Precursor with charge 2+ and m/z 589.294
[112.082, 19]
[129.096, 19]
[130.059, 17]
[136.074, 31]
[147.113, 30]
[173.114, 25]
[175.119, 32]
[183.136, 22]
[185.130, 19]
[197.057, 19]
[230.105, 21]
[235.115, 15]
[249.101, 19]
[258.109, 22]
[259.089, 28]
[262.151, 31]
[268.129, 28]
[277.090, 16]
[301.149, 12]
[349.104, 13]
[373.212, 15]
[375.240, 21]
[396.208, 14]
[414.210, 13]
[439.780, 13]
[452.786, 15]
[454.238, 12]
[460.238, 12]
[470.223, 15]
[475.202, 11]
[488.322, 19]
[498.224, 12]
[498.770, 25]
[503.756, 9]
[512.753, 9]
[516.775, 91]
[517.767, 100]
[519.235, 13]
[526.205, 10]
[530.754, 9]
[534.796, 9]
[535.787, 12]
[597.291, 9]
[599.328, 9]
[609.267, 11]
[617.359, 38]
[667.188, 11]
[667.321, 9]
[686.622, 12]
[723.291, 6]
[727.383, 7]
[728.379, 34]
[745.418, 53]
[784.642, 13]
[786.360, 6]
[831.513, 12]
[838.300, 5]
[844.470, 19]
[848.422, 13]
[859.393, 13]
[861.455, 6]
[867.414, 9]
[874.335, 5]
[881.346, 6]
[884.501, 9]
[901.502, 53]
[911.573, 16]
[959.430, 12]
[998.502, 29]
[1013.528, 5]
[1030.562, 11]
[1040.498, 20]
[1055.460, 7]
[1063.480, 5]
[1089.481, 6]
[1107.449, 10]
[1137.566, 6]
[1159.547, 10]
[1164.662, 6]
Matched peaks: 175.119 [y1], 262.151 [y2], 277.090 [b2], 373.212 [y6²⁺], 375.240 [y3], 488.322 [y4], 617.359 [y5], 728.379 [y6-NH3], 745.418 [y6], 884.501 [y8-NH3], 901.502 [y8], 1013.528 [y9-NH3], 1030.562 [y9]
Top candidate: M(ox)EGVQEILSR
Conf.: high, 99%
Calculated monoisotopic mass: 1176.5809 Da
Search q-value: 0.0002
Species: Corynebacterium glutamicum
Observed mass: 1176.573 Da
Residues the ladder does not order: G3-V4

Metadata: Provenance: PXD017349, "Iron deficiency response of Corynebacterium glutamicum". The sample under study is from Corynebacterium glutamicum ATCC 13032. Sample conditions: strain: ATCC 13032; genotype: wild type; material: cells; medium: glucose minimal medium; time: late exponential phase; treatment: regular iron; dose: 36 µM iron. Digestion was done with trypsin. Measurements were performed with TripleTOF 6600 as the instrument.